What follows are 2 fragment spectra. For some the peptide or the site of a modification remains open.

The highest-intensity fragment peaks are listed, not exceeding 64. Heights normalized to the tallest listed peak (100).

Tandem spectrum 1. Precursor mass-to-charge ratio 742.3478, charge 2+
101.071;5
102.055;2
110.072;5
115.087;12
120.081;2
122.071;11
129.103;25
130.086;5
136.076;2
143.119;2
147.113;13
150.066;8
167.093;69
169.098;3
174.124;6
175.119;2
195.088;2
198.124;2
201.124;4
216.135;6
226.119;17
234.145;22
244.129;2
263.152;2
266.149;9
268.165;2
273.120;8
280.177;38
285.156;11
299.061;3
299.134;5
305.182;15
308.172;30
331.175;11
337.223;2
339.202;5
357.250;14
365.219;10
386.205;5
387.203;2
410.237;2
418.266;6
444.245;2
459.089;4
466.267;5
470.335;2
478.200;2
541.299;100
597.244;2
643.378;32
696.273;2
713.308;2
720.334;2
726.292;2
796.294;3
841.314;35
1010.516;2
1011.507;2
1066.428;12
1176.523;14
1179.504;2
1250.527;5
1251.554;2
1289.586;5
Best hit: H(cam)LC(cam)EEDPQLASK, probability 0.55; else (cam)-HLC(cam)EEDPQLASK, probability 0.35
The doubt is over which residue is modified.
Protein's organism: Homo sapiens
Peak labels (first sequence):
ion	m/z
Imm-Q	101.071
Imm-E	102.055
Imm-H	110.072
y_1-H2O	129.103
y_1-NH3	130.086
y_1	147.113
a_1	167.093
int. PQ-CO	198.124
y_2-H2O	216.135
int. PQ	226.119
y_2	234.145
a_2	280.177
y_3	305.182
b_2	308.172
int. PQL	339.202
int. PQLA	410.237
y_4	418.266
b_4	597.244
y_6	643.378
b_5	726.292
b_6	841.314
b_8	1066.428
y_10	1176.523
b_9	1179.504

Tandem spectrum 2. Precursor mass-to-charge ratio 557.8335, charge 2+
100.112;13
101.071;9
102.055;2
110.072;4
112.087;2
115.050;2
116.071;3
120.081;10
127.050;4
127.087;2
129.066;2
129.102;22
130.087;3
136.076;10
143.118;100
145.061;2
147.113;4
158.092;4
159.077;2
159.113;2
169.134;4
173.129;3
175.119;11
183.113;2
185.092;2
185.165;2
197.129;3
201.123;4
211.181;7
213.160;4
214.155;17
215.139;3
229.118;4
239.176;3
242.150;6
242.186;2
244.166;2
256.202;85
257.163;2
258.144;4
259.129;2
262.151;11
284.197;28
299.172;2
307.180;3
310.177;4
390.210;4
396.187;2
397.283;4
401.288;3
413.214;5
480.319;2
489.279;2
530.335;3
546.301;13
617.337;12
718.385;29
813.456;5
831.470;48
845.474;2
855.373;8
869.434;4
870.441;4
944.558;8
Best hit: (cam)-LLLTAGVSAGR, probability 0.80; else something unlisted, probability 0.20
Peak labels:
ion	m/z
int. AG-CO	101.071
Imm-R-NH3	112.087
int. AG	129.066
a_1	143.118
y_1-NH3	158.092
int. SA	159.077
y_1	175.119
int. LT-H2O	197.129
int. LT	215.139
a_2	256.202
int. VSA	258.144
b_2	284.197
y_4	390.210
b_3	397.283
b_4-H2O	480.319
y_5	489.279
y_6	546.301
y_7	617.337
y_8	718.385
y_9-H2O	813.456
y_9	831.470
y_10	944.558

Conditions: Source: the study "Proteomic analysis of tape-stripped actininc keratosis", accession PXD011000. Organism(s): Homo sapiens. Cleavage enzyme: trypsin. Spectra from Q Exactive, fragmentation method HCD.